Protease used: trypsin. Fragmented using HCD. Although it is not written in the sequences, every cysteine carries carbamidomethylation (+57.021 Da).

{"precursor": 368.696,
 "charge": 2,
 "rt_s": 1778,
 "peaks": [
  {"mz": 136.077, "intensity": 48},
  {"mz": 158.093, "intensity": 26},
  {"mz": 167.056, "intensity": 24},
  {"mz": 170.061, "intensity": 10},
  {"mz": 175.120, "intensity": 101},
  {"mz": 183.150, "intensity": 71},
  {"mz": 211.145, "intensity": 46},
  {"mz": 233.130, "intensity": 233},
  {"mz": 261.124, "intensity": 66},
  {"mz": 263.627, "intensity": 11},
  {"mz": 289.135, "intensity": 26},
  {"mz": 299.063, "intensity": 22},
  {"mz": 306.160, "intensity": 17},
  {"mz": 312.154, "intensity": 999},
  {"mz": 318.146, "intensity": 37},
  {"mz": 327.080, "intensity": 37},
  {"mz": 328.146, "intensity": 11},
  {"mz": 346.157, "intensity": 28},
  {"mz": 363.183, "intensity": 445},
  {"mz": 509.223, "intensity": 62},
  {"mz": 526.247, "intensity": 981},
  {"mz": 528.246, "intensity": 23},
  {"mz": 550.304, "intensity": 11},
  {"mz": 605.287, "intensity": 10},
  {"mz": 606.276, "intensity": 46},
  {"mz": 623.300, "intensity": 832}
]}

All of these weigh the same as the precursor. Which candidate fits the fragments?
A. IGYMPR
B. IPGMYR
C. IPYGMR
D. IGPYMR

The answer is IPYGMR, option C.

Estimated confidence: secure, 98%
Ion assignments: 175.120 y1, 306.160 y2, 363.183 y3, 526.247 y4, 263.627 y4^2, 623.300 y5, 312.154 y5^2, 211.145 b2, 158.093 y1-17, 289.135 y2-17, 346.157 y3-17, 509.223 y4-17, 606.276 y5-17, 183.150 a2, 233.130 int(PY-28), 261.124 int(PY), 318.146 int(PYG), 136.077 immonium Y